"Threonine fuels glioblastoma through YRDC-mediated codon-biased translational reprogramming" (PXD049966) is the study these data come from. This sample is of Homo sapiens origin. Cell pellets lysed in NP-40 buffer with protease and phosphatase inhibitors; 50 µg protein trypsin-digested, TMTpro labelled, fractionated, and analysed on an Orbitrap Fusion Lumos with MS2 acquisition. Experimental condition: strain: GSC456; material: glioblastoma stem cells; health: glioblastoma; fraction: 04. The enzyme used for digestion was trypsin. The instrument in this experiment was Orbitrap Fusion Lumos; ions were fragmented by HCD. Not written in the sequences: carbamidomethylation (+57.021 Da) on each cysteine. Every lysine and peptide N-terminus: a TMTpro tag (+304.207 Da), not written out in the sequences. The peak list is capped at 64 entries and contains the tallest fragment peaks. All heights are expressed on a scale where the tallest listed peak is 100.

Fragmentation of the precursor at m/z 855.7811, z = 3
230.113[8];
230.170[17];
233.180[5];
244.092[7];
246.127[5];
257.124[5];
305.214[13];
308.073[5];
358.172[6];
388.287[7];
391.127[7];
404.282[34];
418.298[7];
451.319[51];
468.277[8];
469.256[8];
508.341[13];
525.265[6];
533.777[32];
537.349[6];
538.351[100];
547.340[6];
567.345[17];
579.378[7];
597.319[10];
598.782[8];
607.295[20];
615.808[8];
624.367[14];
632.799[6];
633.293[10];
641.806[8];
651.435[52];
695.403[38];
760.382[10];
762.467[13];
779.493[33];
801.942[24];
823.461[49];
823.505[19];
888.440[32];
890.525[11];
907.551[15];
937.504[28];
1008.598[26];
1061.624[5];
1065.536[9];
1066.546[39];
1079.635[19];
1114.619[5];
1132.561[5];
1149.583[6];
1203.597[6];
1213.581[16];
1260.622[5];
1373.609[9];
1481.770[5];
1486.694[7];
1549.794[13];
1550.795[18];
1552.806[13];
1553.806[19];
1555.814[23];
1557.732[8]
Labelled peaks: internal TQ = 230.113, internal NE = 244.092, internal QQ = 257.124, whole tag = 305.214, internal M[+15.9949]C = 308.073, internal TQQ = 358.172, internal NEM[+15.9949] = 391.127, b1 = 404.282, y1 = 451.319, y2 = 538.351, b2 = 567.345, b3 = 624.367, y3 = 651.435, b4 = 695.403, y4-NH3 = 762.467, y4 = 779.493, b5 = 823.461, y5-NH3 = 890.525, y5 = 907.551, b6 = 937.504, y6 = 1008.598, y7-H2O = 1061.624, b7 = 1066.546, y7 = 1079.635, b8-CH4SO = 1149.583, b8 = 1213.581, b9 = 1373.609, y10-H2O = 1481.770, b10 = 1486.694, b11 = 1557.732
Best candidate: VYGAQNEM[+15.9949]CLATQQLSK
Certainty: 99%
Alternatives: none close
Calculated mass: 2564.3224 Da; Mass error: -0.4 ppm; Bond coverage: 16 of 16; Species: Homo sapiens; Measured neutral mass: 2564.321 Da; Residues the ladder does not order: none
Probable co-eluting peptide: YEYQPFAGK [z=2] - y2 = 508.341, y3 = 579.378, b2 = 597.319, b3 = 760.382, b4 = 888.440, y7 = 1114.619, b6 = 1132.561, b7 = 1203.597, b8 = 1260.622